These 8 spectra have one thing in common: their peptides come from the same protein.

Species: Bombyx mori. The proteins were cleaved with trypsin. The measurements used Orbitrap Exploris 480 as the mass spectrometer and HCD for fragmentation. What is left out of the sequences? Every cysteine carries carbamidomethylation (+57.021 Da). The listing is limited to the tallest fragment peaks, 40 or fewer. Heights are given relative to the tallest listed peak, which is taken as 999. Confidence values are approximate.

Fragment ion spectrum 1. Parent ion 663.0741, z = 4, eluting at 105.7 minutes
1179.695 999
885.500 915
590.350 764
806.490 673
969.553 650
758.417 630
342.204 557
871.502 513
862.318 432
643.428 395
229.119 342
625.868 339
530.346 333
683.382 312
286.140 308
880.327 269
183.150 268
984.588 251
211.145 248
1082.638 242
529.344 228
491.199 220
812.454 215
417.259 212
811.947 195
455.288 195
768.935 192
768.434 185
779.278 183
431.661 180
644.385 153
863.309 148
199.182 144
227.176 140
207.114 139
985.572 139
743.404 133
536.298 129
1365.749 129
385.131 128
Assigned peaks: y3 at 417.259, y4 at 530.346, y5 at 643.428, y6 at 806.490, y7 at 969.553, y8 at 1082.638, y9 at 1179.695, y9²⁺ at 590.350, y10²⁺ at 625.868, y11 at 1365.749, y11²⁺ at 683.382, y13²⁺ at 768.434, y14²⁺ at 811.947, b3 at 385.131, b7 at 779.278, b8 at 880.327, b8-H2O at 862.318, b8-H2O²⁺ at 431.661, int(PL-CO) at 183.150, int(LI-CO) at 199.182, int(PL) at 211.145, int(LI) at 227.176, int(LD) at 229.119, int(GLD) at 286.140, y13²⁺+i at 768.935, y14²⁺+i at 812.454
What it could be:
* SCHSSYGTFSGLDAPLYYLINKR (confident, 99%)

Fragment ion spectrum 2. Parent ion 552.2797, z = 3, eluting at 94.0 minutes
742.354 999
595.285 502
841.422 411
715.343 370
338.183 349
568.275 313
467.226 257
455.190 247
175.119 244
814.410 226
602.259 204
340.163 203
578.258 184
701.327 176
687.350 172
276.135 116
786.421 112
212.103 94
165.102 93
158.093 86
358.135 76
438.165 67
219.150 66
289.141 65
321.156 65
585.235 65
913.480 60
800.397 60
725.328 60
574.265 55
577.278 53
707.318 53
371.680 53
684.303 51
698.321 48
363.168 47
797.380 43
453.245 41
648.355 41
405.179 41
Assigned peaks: y1 at 175.119, y2 at 338.183, y3 at 467.226, y4 at 595.285, y5 at 742.354, y5²⁺ at 371.680, y6 at 841.422, b4 at 453.245, b5 at 568.275, b6 at 715.343, b7 at 814.410, b8 at 913.480, y1-NH3 at 158.093, y2-NH3 at 321.156, y4-H2O at 577.278, y4-NH3 at 578.258, y4-H2O²⁺ at 289.141, y5-NH3 at 725.328, y5-NH3²⁺ at 363.168, b6-NH3 at 698.321, b7-NH3 at 797.380, a6 at 687.350, a7 at 786.421, int(PN) at 212.103, int(FQ) at 276.135, int(PNQ) at 340.163, int(NQD) at 358.135, int(FQE) at 405.179, int(PNQD) at 455.190, int(PNQDF) at 602.259, int(PNQDFV) at 701.327
What it could be:
* IPNQDFVVFQEYR (confident, 99%)

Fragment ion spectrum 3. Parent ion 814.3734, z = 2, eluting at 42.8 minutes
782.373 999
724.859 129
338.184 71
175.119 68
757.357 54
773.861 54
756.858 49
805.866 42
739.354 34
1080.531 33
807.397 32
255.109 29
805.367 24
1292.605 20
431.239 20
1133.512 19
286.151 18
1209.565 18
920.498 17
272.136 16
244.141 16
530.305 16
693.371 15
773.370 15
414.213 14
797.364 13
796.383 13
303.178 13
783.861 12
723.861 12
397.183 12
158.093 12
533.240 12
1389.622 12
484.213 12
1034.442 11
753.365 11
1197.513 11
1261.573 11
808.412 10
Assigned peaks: y1 at 175.119, y2 at 303.178, y3 at 431.239, y4 at 530.305, y5 at 693.371, y7 at 920.498, y8 at 1080.531, y9 at 1209.565, y11²⁺ at 756.858, b2 at 272.136, b9 at 1197.513, y1-NH3 at 158.093, y2-NH3 at 286.151, y3-NH3 at 414.213, y10-CH4SO at 1292.605, y11-CH4SO²⁺ at 724.859, b2-NH3 at 255.109, b4-CH4SO at 484.213, b8-CH4SO at 1034.442, b9-CH4SO at 1133.512, b10-CH4SO at 1261.573, b11-CH4SO at 1389.622, a2 at 244.141, parent-CH4SO²⁺ at 782.373, parent-H2O²⁺ at 805.367, parent-NH3²⁺ at 805.866, y11²⁺+i at 757.357
What it could be:
* DRM(+15.99)ECLNYVQQR (confident, 99%)

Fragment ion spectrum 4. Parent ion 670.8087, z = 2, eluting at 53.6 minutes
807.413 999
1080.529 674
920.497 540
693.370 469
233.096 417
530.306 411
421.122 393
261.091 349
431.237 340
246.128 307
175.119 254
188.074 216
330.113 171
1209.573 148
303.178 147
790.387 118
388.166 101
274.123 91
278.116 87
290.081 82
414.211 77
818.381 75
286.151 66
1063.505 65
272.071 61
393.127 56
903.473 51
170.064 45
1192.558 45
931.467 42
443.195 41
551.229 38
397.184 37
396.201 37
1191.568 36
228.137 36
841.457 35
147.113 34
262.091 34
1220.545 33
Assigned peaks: y1 at 175.119, y2 at 303.178, y3 at 431.237, y4 at 530.306, y5 at 693.370, y6 at 807.413, y7 at 920.497, y8 at 1080.529, y9 at 1209.573, b2 at 261.091, b3 at 421.122, y2-NH3 at 286.151, y3-NH3 at 414.211, y6-NH3 at 790.387, y7-NH3 at 903.473, y8-NH3 at 1063.505, y9-H2O at 1191.568, a2 at 233.096, a3 at 393.127, int(LN) at 228.137, int(CL-CO) at 246.128, int(EC-H2O) at 272.071, int(CL) at 274.123, int(NY) at 278.116, int(EC) at 290.081, int(CLN) at 388.166, int(CLNY) at 551.229
What it could be:
* MECLNYVQQR (confident, 99%)

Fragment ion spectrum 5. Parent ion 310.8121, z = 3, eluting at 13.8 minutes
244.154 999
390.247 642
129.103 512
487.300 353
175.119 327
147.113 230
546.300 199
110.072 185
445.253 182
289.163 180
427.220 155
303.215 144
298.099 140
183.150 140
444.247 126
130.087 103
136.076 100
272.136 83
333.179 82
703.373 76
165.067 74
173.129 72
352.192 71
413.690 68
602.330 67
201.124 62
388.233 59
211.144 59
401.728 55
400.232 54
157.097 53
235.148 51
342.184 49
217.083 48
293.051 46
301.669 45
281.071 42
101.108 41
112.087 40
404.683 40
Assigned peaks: y1 at 175.119, y2 at 289.163, y3 at 388.233, y4 at 445.253, y5 at 546.300, y6²⁺ at 342.184, y2-NH3 at 272.136, y6-H2O²⁺ at 333.179, y7-NH3²⁺ at 413.690, Imm-H at 110.072, Imm-R-NH3 at 112.087
What it could be:
* SCHTGVNR (confident, 99%)
Likely co-fragmented peptide: KVTDPSKR, charge 3, m/z 310.85; its peaks: y2 at 303.215, y3 at 390.247, b4 at 444.247, y4 at 487.300, y5 at 602.330, y6 at 703.373

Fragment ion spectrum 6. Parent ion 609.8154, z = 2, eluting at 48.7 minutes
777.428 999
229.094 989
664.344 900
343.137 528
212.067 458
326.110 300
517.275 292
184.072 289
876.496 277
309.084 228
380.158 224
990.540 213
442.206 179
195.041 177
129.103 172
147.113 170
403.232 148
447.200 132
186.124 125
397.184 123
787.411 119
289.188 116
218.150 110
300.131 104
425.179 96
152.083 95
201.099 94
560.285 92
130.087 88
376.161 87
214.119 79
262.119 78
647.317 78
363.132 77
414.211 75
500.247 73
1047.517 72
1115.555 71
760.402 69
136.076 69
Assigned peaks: y1 at 147.113, y2 at 218.150, y3 at 289.188, y4 at 403.232, y5 at 517.275, y6 at 664.344, y7 at 777.428, y8 at 876.496, y9 at 990.540, b2 at 229.094, b3 at 343.137, b4 at 442.206, y1-H2O at 129.103, y1-NH3 at 130.087, y5-NH3 at 500.247, y6-NH3 at 647.317, y7-NH3 at 760.402, b2-NH3 at 212.067, b3-NH3 at 326.110, b4-NH3 at 425.179, a2 at 201.099, a4 at 414.211, int(NV-CO) at 186.124, int(NV) at 214.119, int(FN) at 262.119, int(NNA) at 300.131, int(FNN) at 376.161, int(FNNA) at 447.200
What it could be:
* NNNVIFNNAAK (confident, 99%)

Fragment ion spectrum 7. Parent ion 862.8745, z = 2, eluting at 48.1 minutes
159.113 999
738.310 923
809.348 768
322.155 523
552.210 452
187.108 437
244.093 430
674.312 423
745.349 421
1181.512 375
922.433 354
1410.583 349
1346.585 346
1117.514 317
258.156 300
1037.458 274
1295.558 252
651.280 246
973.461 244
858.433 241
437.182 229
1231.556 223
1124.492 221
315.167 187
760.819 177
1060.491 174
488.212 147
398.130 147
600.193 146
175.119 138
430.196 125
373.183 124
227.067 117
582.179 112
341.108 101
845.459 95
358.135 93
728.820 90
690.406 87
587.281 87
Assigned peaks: y1 at 175.119, y2 at 322.155, y3 at 437.182, y4 at 552.210, y5 at 651.280, y6 at 738.310, y7 at 809.348, y8 at 922.433, y9 at 1037.458, y10 at 1124.492, y11 at 1181.512, y12 at 1295.558, y13 at 1410.583, b2 at 187.108, b3 at 315.167, b4 at 430.196, y2-CH4SO at 258.156, y3-CH4SO at 373.183, y4-CH4SO at 488.212, y5-CH4SO at 587.281, y6-CH4SO at 674.312, y7-CH4SO at 745.349, y8-CH4SO at 858.433, y9-CH4SO at 973.461, y10-CH4SO at 1060.491, y11-CH4SO at 1117.514, y12-CH4SO at 1231.556, y13-CH4SO at 1346.585, y14-H2O²⁺ at 760.819, a2 at 159.113, int(QD) at 244.093, int(QDN) at 358.135
What it could be:
* SVQDNGSDLASVDDM(+15.99)R (confident, 99%)

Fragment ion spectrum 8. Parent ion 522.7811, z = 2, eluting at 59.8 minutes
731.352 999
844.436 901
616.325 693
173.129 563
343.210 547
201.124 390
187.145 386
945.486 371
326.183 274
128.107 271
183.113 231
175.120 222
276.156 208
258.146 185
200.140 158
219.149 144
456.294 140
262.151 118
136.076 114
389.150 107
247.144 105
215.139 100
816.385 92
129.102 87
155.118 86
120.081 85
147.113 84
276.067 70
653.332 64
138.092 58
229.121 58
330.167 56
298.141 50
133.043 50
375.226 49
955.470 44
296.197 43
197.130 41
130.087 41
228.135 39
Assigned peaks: y1 at 175.120, y3 at 343.210, y4 at 456.294, y5 at 616.325, y6 at 731.352, y7 at 844.436, y8 at 945.486, b2 at 201.124, y3-NH3 at 326.183, b2-H2O at 183.113, b3-H2O at 296.197, a2 at 173.129, int(TL-CO) at 187.145, int(TL-H2O) at 197.130, int(TL) at 215.139, int(LD) at 229.121, int(DC) at 276.067, int(TLD) at 330.167, int(LDC) at 389.150, Imm-C(cam) at 133.043
What it could be:
* VTLDCIPAR (confident, 99%)

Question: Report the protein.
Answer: Transferrin (692564, O97158).

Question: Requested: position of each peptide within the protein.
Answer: VTLDCIPAR (47-55), DRMECLNYVQQR (56-67), MECLNYVQQR (58-67), IPNQDFVVFQEYR (85-97), SCHTGVNR (131-138), SVQDNGSDLASVDDMR (414-429), SCHSSYGTFSGLDAPLYYLINKR (477-499), NNNVIFNNAAK (645-655).

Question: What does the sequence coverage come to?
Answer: 92 out of 681 residues (14%).